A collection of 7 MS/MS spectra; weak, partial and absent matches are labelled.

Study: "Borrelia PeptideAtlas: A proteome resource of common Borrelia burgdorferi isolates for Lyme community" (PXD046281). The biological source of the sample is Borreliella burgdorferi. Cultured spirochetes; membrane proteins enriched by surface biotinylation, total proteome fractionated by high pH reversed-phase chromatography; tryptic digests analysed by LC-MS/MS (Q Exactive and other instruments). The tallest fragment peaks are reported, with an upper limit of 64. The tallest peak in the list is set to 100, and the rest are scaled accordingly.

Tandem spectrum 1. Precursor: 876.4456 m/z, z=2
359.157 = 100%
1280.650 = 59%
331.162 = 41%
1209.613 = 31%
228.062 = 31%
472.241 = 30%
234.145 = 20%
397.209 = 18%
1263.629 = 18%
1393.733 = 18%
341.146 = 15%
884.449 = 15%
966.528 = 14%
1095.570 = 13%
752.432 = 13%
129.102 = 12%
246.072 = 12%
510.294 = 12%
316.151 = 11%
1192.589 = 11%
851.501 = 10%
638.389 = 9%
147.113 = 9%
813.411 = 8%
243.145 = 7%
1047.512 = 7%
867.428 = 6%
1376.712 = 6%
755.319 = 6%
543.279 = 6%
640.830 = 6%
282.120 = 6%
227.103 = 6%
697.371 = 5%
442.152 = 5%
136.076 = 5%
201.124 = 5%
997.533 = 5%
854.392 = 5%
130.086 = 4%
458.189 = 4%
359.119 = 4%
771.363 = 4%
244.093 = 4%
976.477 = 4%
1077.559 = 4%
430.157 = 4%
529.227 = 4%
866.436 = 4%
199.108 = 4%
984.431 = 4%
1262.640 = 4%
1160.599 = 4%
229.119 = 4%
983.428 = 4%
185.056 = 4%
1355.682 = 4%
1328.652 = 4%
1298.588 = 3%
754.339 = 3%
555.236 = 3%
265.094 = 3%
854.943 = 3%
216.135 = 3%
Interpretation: (ac)-SDLLANEDVNKLYSK picked at isotope +1 - almost certain
Chemical formula: C76H123N19O28
Calculated mass: 1749.8785 Da
Intensity explained: 48%
Bond coverage: 12 of 14
Annotation:
359.157 = 100% = ?
1280.650 = 59% = y11
331.162 = 41% = ?
1209.613 = 31% = y10
228.062 = 31% = ?
472.241 = 30% = ?
234.145 = 20% = y2
397.209 = 18% = y3
1263.629 = 18% = y11-NH3
1393.733 = 18% = y12
341.146 = 15% = ?
884.449 = 15% = ?
966.528 = 14% = y8
1095.570 = 13% = y9
752.432 = 13% = y6
129.102 = 12% = y1-H2O
246.072 = 12% = ?
510.294 = 12% = y4
316.151 = 11% = ?
1192.589 = 11% = y10-NH3
851.501 = 10% = y7
638.389 = 9% = y5
147.113 = 9% = y1
813.411 = 8% = ?
243.145 = 7% = int(NK)
1047.512 = 7% = ?
867.428 = 6% = precursor-NH3++
1376.712 = 6% = y12-NH3
755.319 = 6% = ?
543.279 = 6% = ?
640.830 = 6% = y11++
282.120 = 6% = ?
227.103 = 6% = ?
697.371 = 5% = y12++
442.152 = 5% = ?
136.076 = 5% = imm(Y)
201.124 = 5% = int(DL-CO)
997.533 = 5% = ?
854.392 = 5% = ?
130.086 = 4% = y1-NH3
458.189 = 4% = int(NEDV)
359.119 = 4% = int(NED)
771.363 = 4% = ?
244.093 = 4% = int(NE)
976.477 = 4% = ?
1077.559 = 4% = y9-H2O
430.157 = 4% = int(ANED)
529.227 = 4% = ?
866.436 = 4% = ?
199.108 = 4% = ?
984.431 = 4% = ?
1262.640 = 4% = y11-H2O
1160.599 = 4% = ?
229.119 = 4% = int(DL)
983.428 = 4% = ?
185.056 = 4% = ?
1355.682 = 4% = ?
1328.652 = 4% = ?
1298.588 = 3% = ?
754.339 = 3% = ?
555.236 = 3% = ?
265.094 = 3% = ?
854.943 = 3% = ?
216.135 = 3% = y2-H2O

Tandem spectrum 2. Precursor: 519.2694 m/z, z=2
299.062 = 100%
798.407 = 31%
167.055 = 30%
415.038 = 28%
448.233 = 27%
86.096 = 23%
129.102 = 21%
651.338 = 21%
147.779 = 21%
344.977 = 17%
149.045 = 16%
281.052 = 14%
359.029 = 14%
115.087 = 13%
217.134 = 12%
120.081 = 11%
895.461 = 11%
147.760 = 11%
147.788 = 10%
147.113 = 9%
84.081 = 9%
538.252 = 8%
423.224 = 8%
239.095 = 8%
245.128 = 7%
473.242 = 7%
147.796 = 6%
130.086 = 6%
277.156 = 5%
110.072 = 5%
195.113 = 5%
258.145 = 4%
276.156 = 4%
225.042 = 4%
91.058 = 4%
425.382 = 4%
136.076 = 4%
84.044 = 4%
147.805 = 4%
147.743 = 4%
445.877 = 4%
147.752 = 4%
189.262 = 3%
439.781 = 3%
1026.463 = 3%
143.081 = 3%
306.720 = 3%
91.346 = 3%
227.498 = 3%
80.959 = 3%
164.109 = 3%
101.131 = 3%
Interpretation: (ac)-VPFIDFEK picked at isotope +1 - highly likely
Chemical formula: C51H73N9O14
Calculated mass: 1035.5277 Da
Intensity explained: 35%
Bond coverage: 7 of 7
Annotation:
299.062 = 100% = ?
798.407 = 31% = y6
167.055 = 30% = ?
415.038 = 28% = ?
448.233 = 27% = y7++
86.096 = 23% = imm(L/I)
129.102 = 21% = y1-H2O
651.338 = 21% = y5
147.779 = 21% = ?
344.977 = 17% = ?
149.045 = 16% = ?
281.052 = 14% = ?
359.029 = 14% = ?
115.087 = 13% = ?
217.134 = 12% = ?
120.081 = 11% = imm(F)
895.461 = 11% = y7
147.760 = 11% = ?
147.788 = 10% = ?
147.113 = 9% = y1
84.081 = 9% = imm(K-NH3)
538.252 = 8% = y4
423.224 = 8% = y3
239.095 = 8% = ?
245.128 = 7% = ?
473.242 = 7% = int(PFID)
147.796 = 6% = ?
130.086 = 6% = y1-NH3
277.156 = 5% = ?
110.072 = 5% = ?
195.113 = 5% = ?
258.145 = 4% = y2-H2O
276.156 = 4% = y2
225.042 = 4% = ?
91.058 = 4% = ?
425.382 = 4% = ?
136.076 = 4% = ?
84.044 = 4% = imm(E-H2O)
147.805 = 4% = ?
147.743 = 4% = ?
445.877 = 4% = ?
147.752 = 4% = ?
189.262 = 3% = ?
439.781 = 3% = ?
1026.463 = 3% = ?
143.081 = 3% = ?
306.720 = 3% = ?
91.346 = 3% = ?
227.498 = 3% = ?
80.959 = 3% = ?
164.109 = 3% = ?
101.131 = 3% = ?

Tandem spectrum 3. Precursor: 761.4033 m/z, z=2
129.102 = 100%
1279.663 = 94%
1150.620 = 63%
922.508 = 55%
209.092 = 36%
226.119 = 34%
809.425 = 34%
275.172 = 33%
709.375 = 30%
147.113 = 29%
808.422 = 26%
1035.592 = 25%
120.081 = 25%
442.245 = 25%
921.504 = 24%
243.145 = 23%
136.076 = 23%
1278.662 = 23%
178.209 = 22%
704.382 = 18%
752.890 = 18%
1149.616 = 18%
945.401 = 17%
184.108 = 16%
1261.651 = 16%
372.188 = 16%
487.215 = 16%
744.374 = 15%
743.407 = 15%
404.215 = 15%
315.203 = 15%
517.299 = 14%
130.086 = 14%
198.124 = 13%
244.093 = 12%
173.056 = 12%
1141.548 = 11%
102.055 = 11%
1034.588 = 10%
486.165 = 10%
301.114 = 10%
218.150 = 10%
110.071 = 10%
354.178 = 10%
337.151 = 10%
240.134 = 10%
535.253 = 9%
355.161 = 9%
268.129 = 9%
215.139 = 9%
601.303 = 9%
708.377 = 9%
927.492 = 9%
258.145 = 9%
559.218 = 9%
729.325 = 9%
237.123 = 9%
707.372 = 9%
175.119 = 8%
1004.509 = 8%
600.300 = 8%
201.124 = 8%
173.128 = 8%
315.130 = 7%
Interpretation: NKN(deam)RSLSISPYNK - highly likely
Chemical formula: C65H108N20O22
Calculated mass: 1520.7947 Da
Precursor mass error: -1.7 ppm
Intensity explained: 35%
Bond coverage: 6 of 12
Annotation:
129.102 = 100% = y1-H2O
1279.663 = 94% = y11
1150.620 = 63% = ?
922.508 = 55% = ?
209.092 = 36% = ?
226.119 = 34% = b2-NH3
809.425 = 34% = ?
275.172 = 33% = ?
709.375 = 30% = ?
147.113 = 29% = y1
808.422 = 26% = y7
1035.592 = 25% = ?
120.081 = 25% = ?
442.245 = 25% = ?
921.504 = 24% = y8
243.145 = 23% = b2
136.076 = 23% = imm(Y)
1278.662 = 23% = ?
178.209 = 22% = ?
704.382 = 18% = y12++
752.890 = 18% = precursor-NH3++
1149.616 = 18% = ?
945.401 = 17% = ?
184.108 = 16% = ?
1261.651 = 16% = b11
372.188 = 16% = ?
487.215 = 16% = ?
744.374 = 15% = ?
743.407 = 15% = ?
404.215 = 15% = ?
315.203 = 15% = ?
517.299 = 14% = ?
130.086 = 14% = y1-NH3
198.124 = 13% = ?
244.093 = 12% = ?
173.056 = 12% = ?
1141.548 = 11% = ?
102.055 = 11% = ?
1034.588 = 10% = ?
486.165 = 10% = ?
301.114 = 10% = ?
218.150 = 10% = ?
110.071 = 10% = ?
354.178 = 10% = ?
337.151 = 10% = ?
240.134 = 10% = ?
535.253 = 9% = ?
355.161 = 9% = ?
268.129 = 9% = ?
215.139 = 9% = ?
601.303 = 9% = b5
708.377 = 9% = ?
927.492 = 9% = ?
258.145 = 9% = ?
559.218 = 9% = ?
729.325 = 9% = ?
237.123 = 9% = ?
707.372 = 9% = ?
175.119 = 8% = ?
1004.509 = 8% = ?
600.300 = 8% = ?
201.124 = 8% = ?
173.128 = 8% = ?
315.130 = 7% = ?

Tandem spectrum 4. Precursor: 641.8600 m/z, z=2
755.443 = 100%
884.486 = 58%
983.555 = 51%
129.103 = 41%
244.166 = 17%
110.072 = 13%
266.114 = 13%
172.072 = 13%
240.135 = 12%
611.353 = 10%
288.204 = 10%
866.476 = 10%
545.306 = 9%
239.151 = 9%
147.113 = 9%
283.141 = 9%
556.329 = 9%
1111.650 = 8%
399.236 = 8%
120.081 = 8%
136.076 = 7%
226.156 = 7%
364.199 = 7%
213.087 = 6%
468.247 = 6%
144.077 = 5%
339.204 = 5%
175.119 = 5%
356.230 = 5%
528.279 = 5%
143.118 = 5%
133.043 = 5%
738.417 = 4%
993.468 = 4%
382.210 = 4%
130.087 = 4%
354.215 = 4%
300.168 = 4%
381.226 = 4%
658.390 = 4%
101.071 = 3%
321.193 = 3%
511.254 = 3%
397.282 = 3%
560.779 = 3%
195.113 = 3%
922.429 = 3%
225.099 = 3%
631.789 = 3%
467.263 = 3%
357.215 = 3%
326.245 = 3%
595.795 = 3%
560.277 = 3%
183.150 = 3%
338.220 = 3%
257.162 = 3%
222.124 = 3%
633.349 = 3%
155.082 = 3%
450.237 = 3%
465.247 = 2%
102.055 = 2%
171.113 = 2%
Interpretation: unidentified

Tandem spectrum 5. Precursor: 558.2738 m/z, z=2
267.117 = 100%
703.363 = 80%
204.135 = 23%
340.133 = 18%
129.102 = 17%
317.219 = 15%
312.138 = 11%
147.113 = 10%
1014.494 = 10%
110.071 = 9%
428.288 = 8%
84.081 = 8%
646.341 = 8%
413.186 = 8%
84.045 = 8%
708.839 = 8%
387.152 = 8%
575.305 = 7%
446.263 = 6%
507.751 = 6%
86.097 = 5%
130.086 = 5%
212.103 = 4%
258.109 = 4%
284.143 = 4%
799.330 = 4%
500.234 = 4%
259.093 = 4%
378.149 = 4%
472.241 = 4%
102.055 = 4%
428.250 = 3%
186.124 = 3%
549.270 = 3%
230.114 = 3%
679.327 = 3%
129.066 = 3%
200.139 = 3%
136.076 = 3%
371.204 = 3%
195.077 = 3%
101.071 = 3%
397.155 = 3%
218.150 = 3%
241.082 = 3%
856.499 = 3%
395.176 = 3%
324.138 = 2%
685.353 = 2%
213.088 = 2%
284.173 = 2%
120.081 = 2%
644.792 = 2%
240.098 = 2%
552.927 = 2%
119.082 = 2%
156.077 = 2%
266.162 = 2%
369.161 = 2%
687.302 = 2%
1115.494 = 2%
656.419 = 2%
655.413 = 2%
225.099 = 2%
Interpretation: (ac)-SFLS(ph)LELGK - highly likely; (ac)-S(ph)FLSLELGK - less likely
Chemical formula: C48H79N10O18P
Calculated mass: 1114.5311 Da
Precursor mass error: +1.7 ppm
Intensity explained: 24%
Bond coverage: 4 of 8
Annotation for the leading candidate:
267.117 = 100% = ?
703.363 = 80% = ?
204.135 = 23% = y2
340.133 = 18% = ?
129.102 = 17% = y1-H2O
317.219 = 15% = y3
312.138 = 11% = ?
147.113 = 10% = y1
1014.494 = 10% = ?
110.071 = 9% = ?
428.288 = 8% = ?
84.081 = 8% = imm(K-NH3)
646.341 = 8% = ?
413.186 = 8% = ?
84.045 = 8% = imm(E-H2O)
708.839 = 8% = ?
387.152 = 8% = ?
575.305 = 7% = ?
446.263 = 6% = y4
507.751 = 6% = ?
86.097 = 5% = imm(L/I)
130.086 = 5% = y1-NH3
212.103 = 4% = ?
258.109 = 4% = ?
284.143 = 4% = ?
799.330 = 4% = b6
500.234 = 4% = ?
259.093 = 4% = ?
378.149 = 4% = ?
472.241 = 4% = ?
102.055 = 4% = a1
428.250 = 3% = y4-H2O
186.124 = 3% = y2-H2O
549.270 = 3% = precursor-H2O++
230.114 = 3% = ?
679.327 = 3% = ?
129.066 = 3% = ?
200.139 = 3% = ?
136.076 = 3% = ?
371.204 = 3% = ?
195.077 = 3% = ?
101.071 = 3% = ?
397.155 = 3% = ?
218.150 = 3% = ?
241.082 = 3% = ?
856.499 = 3% = ?
395.176 = 3% = ?
324.138 = 2% = ?
685.353 = 2% = ?
213.088 = 2% = ?
284.173 = 2% = ?
120.081 = 2% = imm(F)
644.792 = 2% = ?
240.098 = 2% = ?
552.927 = 2% = ?
119.082 = 2% = ?
156.077 = 2% = ?
266.162 = 2% = ?
369.161 = 2% = ?
687.302 = 2% = ?
1115.494 = 2% = ?
656.419 = 2% = ?
655.413 = 2% = ?
225.099 = 2% = ?

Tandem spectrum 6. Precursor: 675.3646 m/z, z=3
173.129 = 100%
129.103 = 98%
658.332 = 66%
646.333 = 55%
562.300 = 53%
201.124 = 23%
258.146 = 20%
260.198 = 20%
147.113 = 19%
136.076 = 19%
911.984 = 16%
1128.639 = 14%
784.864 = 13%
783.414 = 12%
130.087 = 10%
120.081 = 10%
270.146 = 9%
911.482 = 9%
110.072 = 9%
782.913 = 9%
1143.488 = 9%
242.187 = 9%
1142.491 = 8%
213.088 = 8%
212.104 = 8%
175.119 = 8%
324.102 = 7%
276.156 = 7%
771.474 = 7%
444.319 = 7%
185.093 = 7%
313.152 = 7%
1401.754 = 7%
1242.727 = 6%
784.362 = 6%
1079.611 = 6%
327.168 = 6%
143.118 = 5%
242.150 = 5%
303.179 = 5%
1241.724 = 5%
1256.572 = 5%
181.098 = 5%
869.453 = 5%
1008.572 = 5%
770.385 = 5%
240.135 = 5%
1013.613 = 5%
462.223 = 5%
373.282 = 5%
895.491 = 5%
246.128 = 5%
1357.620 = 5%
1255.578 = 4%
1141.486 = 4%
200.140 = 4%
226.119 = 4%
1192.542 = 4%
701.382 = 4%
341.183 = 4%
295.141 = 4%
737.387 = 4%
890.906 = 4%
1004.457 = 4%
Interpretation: SLSGIYC(cam)IDNKNNVAILK picked at isotope +2 - almost certain
Chemical formula: C88H148N24O28S
Calculated mass: 2021.0616 Da
Intensity explained: 53%
Bond coverage: 11 of 17
Annotation:
173.129 = 100% = a2
129.103 = 98% = y1-H2O
658.332 = 66% = ?
646.333 = 55% = ?
562.300 = 53% = ?
201.124 = 23% = b2
258.146 = 20% = int(LSG)
260.198 = 20% = y2
147.113 = 19% = y1
136.076 = 19% = imm(Y)
911.984 = 16% = y16++ M+1
1128.639 = 14% = y10
784.864 = 13% = ?
783.414 = 12% = y13++ M+1
130.087 = 10% = y1-NH3
120.081 = 10% = ?
270.146 = 9% = b3-H2O
911.482 = 9% = y16++
110.072 = 9% = ?
782.913 = 9% = y13++
1143.488 = 9% = ?
242.187 = 9% = y2-H2O
1142.491 = 8% = ?
213.088 = 8% = ?
212.104 = 8% = ?
175.119 = 8% = ?
324.102 = 7% = ?
276.156 = 7% = ?
771.474 = 7% = y7
444.319 = 7% = y4
185.093 = 7% = ?
313.152 = 7% = ?
1401.754 = 7% = y12
1242.727 = 6% = y11 M+1
784.362 = 6% = ?
1079.611 = 6% = ?
327.168 = 6% = b4-H2O
143.118 = 5% = ?
242.150 = 5% = ?
303.179 = 5% = ?
1241.724 = 5% = y11
1256.572 = 5% = ?
181.098 = 5% = ?
869.453 = 5% = ?
1008.572 = 5% = ?
770.385 = 5% = ?
240.135 = 5% = int(LSG-H2O)
1013.613 = 5% = y9
462.223 = 5% = ?
373.282 = 5% = y3
895.491 = 5% = ?
246.128 = 5% = ?
1357.620 = 5% = ?
1255.578 = 4% = ?
1141.486 = 4% = ?
200.140 = 4% = ?
226.119 = 4% = ?
1192.542 = 4% = ?
701.382 = 4% = y12++
341.183 = 4% = ?
295.141 = 4% = ?
737.387 = 4% = ?
890.906 = 4% = ?
1004.457 = 4% = ?

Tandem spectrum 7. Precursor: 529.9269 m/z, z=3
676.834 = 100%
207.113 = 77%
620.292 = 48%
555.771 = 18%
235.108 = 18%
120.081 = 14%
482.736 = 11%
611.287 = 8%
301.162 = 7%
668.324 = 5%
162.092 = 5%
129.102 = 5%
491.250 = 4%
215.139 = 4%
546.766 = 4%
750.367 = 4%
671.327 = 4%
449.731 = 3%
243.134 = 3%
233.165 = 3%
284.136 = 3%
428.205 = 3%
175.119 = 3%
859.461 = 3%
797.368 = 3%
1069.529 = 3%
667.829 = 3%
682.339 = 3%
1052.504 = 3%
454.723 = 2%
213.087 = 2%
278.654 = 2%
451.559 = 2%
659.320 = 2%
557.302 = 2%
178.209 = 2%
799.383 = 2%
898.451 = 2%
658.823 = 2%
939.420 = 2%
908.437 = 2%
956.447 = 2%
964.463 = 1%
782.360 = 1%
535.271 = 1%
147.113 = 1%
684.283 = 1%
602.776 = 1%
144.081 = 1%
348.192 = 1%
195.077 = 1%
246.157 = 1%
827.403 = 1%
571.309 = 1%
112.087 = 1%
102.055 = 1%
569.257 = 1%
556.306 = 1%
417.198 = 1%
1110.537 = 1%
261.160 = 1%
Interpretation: no peptide assigned